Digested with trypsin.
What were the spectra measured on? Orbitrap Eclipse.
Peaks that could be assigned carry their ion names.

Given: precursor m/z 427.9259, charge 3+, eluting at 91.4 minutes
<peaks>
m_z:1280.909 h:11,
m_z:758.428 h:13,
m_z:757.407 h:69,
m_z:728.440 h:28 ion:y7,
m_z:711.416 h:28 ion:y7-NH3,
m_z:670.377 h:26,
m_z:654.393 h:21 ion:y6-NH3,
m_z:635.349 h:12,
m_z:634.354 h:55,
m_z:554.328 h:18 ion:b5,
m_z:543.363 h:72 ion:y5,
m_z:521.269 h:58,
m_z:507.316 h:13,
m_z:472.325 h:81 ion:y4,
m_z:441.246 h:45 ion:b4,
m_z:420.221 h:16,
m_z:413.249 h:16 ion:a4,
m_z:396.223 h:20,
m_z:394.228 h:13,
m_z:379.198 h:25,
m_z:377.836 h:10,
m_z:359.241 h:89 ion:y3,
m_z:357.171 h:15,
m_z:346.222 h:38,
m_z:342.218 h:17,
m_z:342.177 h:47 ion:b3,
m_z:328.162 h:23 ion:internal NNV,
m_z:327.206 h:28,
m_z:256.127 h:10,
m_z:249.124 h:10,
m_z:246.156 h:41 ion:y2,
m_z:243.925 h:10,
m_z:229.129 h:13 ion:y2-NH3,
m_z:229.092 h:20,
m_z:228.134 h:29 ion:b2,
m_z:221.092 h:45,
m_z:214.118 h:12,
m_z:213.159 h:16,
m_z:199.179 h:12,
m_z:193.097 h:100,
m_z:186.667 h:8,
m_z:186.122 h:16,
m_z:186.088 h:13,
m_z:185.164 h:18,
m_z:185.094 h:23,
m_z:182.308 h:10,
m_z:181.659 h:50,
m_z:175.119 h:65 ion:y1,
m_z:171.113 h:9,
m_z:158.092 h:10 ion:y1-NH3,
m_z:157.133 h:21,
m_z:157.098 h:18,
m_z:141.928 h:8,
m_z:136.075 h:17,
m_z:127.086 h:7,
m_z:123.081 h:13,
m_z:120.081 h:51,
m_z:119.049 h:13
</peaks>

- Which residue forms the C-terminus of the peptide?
  R, arginine.

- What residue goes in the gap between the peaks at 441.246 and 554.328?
  The two peaks differ by 113.082; this matches leucine or isoleucine (L/I), residue mass 113.084.

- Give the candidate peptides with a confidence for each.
  INNVLGQALLAR
Confidence: secure, 99%